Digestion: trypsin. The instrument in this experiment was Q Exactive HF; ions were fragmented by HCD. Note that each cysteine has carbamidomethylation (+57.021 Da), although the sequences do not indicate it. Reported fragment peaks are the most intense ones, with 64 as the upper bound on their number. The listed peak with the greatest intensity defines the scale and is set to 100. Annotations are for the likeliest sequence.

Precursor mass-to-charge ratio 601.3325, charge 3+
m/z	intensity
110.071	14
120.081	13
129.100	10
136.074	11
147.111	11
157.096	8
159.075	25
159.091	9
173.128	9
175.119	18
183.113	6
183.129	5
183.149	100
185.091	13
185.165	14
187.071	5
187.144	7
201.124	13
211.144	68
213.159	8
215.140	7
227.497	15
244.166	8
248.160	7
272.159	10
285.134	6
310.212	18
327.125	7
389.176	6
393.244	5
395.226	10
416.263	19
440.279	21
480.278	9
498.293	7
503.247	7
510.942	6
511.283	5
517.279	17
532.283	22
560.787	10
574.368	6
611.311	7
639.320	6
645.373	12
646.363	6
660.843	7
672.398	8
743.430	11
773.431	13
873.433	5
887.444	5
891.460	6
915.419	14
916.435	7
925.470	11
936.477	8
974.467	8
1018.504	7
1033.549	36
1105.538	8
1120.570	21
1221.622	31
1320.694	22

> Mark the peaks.
147.111 → y1+
248.160 → y2+
395.226 → y3+
532.283 → y4+
645.373 → y5+
773.431 → y6+
936.477 → y7+
1033.549 → y8+
517.279 → y8++
1120.570 → y9+
560.787 → y9++
1221.622 → y10+
611.311 → y10++
1320.694 → y11+
660.843 → y11++
510.942 → y13+++
159.075 → b2+
272.159 → b3+
129.100 → y1-H2O+
244.166 → a3+
310.212 → PIV internal
389.176 → PYQ internal
639.320 → PYQIH internal
110.071 → immonium H
120.081 → immonium F
136.074 → immonium Y

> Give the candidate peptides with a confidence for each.
TGIPIVTSPYQIHFTK [0.99]